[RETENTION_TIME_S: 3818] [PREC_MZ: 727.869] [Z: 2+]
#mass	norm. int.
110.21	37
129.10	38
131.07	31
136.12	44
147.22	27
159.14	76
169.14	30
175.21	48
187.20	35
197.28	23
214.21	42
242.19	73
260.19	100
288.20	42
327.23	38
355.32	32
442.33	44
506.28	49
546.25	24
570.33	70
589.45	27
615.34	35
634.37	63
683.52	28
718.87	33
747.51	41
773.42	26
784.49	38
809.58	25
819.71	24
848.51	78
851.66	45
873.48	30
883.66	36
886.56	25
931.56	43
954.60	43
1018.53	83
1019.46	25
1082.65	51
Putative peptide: TGTLSM[Oxidation]TIQAM[Oxidation]LR, 0.99
Modifications: oxidation on M6 and oxidation on M11; Molecular formula: C59H107N17O21S2; Calculated monoisotopic mass: 1453.7269 Da; Intensity explained: 49%; Bond coverage: 9 of 12; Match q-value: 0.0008; Observed mass: 1453.723 Da; Residues whose order the peaks leave open: T1-G2, S5-M6, A10-M11
Ion assignments: y1 175.21 | y2 288.20 | y4 506.28 | y5 634.37 | y6 747.51 | y7 848.51 | y9 1082.65 | b2 159.14 | b3 260.19 | b3-H2O 242.19 | b4-H2O 355.32 | b5-H2O 442.33 | b9-H2O 931.56 | a2 131.07 | y10-H2O++ or b6-H2O 589.45 | precursor-H2O++ 718.87

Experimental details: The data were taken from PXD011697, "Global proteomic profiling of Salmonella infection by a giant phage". The sample: organism: Salmonella enterica serovar Typhimurium; material: cells; medium: M9CA medium with glucose. Protease: trypsin. Data acquired on Orbitrap Fusion Lumos. Fragment m/z values are accurate only to about 0.5.